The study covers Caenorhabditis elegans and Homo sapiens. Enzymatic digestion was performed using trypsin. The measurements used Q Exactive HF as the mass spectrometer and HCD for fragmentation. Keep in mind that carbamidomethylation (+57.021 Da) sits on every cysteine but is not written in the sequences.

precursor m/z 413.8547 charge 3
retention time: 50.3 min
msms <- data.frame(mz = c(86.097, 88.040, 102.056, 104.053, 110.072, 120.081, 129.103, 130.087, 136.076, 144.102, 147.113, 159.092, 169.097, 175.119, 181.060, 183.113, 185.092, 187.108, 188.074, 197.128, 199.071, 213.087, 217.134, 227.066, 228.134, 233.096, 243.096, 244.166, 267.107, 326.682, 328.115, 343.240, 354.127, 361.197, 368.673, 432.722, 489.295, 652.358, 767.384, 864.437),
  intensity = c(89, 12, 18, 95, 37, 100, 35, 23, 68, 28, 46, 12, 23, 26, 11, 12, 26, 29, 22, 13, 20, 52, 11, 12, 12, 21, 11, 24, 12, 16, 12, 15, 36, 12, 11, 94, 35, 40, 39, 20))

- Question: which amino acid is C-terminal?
  Residue: lysine (K).

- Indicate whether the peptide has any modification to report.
  Modifications to report: none.

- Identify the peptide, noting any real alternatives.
  MEDPDYWRK (high, 99%)

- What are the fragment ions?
  147.113 -> y1, 489.295 -> y3, 652.358 -> y4, 326.682 -> y4^2+, 767.384 -> y5, 864.437 -> y6, 432.722 -> y6^2+, 129.103 -> y1-18, 130.087 -> y1-17, 233.096 -> a2, 185.092 -> internal DP-28, 213.087 -> internal DP, 328.115 -> internal DPD, 88.040 -> Imm-D, 102.056 -> Imm-E, 104.053 -> Imm-M, 136.076 -> Imm-Y, 159.092 -> Imm-W

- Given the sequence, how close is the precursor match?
  The m/z calculates to 413.8536, so the error is +2.6 ppm.